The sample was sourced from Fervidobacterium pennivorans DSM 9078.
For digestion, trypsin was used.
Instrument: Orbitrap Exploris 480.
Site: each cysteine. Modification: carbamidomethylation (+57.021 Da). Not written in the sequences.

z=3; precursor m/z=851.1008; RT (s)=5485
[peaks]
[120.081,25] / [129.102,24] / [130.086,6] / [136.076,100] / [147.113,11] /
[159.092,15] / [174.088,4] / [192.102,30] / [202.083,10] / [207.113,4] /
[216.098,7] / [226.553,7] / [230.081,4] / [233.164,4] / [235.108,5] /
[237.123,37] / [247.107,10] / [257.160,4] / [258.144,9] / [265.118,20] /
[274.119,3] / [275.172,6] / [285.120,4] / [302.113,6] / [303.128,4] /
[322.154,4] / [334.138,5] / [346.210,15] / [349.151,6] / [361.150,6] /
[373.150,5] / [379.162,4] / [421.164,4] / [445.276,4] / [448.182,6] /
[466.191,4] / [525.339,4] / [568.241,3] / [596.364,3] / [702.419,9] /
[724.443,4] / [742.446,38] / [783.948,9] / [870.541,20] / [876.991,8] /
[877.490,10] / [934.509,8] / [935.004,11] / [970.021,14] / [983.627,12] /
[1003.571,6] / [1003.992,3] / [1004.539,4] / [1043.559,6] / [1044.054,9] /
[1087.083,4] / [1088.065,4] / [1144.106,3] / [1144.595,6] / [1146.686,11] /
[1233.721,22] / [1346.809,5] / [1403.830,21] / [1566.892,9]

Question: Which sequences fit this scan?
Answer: YTNSFADWYGLSYIKPSLVAQK
Confidence in the match: 99%

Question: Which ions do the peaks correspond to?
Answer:
147.113,y1
275.172,y2
346.210,y3
445.276,y4
742.446,y7
870.541,y8
983.627,y9
1146.686,y10
1233.721,y11
1346.809,y12
1403.830,y13
702.419,y13 2+
1566.892,y14
783.948,y14 2+
876.991,y15 2+
934.509,y16 2+
970.021,y17 2+
1043.559,y18 2+
1087.083,y19 2+
1144.106,y20 2+
265.118,b2
379.162,b3
466.191,b4
129.102,y1-H2O
130.086,y1-NH3
257.160,y2-H2O
258.144,y2-NH3
724.443,y7-H2O
247.107,b2-H2O
361.150,b3-H2O
448.182,b4-H2O
237.123,a2
174.088,int NS-CO
202.083,int NS
207.113,int SF-CO
216.098,int TN
235.108,int SF
274.119,int DW-CO
285.120,int TNS-H2O
302.113,int DW
303.128,int TNS
334.138,int FAD
349.151,int NSF
373.150,int ADW
120.081,imm F
136.076,imm Y
159.092,imm W
877.490,y15 2+ isotope
935.004,y16 2+ isotope
1044.054,y18 2+ isotope

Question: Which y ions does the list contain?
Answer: y1, y2, y3, y4, y7, y8, y9, y10, y11, y12, y13, y14, y15, y16, y17, y18, y19 and y20.

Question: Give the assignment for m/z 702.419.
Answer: The identity of the m/z 702.419 peak is y13 2+: the last 13 residues (GLSYIKPSLVAQK), charge 2+.

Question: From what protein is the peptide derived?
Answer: Outer membrane protein beta-barrel domain-containing protein (Ferpe_1816, H9UEC4), residues 35 to 56.

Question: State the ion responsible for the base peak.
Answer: The annotation at m/z 136.076 is imm Y, which stands for the immonium ion of tyrosine.